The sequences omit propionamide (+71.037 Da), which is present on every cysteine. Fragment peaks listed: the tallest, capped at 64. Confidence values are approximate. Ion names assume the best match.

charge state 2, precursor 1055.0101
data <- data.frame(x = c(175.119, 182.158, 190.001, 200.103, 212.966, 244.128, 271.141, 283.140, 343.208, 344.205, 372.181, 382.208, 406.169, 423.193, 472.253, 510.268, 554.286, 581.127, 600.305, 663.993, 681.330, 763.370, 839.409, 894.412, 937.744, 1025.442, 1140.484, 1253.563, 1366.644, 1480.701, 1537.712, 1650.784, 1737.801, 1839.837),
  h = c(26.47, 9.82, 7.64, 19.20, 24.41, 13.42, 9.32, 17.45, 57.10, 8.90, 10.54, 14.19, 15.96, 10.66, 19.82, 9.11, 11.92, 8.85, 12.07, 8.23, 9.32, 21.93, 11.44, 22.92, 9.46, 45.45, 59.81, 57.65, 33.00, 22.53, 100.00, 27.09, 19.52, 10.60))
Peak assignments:
1537.712	y13
1140.484	y9
1253.563	y10
343.208	y3
1025.442	y8
1366.644	y11
1650.784	y14
175.119	y1
894.412	y7
1480.701	y12
763.370	y6
472.253	y4
1737.801	y15
200.103	b3
244.128	AAT internal
600.305	y5
554.286	b7-18
372.181	b5
271.141	b4
Matches:
  AGAATSLGNLLDMMYQEPAR (confidence 99%)
Elemental formula: C89H145N25O30S2; Precursor mass error: +1.2 ppm; Cleavages seen: 16 of 19; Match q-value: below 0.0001; Protein: Deoxyguanosine kinase (DGUOK, A0AAA9SB42); Residues: 117-136; Taxon: Bos taurus; Order not shown by the fragments: A1-A3, P18-A19

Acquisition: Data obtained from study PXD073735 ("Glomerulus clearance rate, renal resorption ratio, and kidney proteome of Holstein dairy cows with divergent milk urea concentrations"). Species sampled: Bos taurus. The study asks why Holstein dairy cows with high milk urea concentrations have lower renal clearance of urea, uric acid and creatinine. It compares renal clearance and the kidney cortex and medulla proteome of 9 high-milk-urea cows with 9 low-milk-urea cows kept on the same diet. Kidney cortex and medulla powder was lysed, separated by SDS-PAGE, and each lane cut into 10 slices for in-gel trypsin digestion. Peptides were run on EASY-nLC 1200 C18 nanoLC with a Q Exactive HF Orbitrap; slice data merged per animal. Sample conditions: strain: German Holstein; material: kidney cortex and medulla; medium: total mixed ration, 15% crude protein. The proteins were cleaved with trypsin. MS instrument: Q Exactive HF.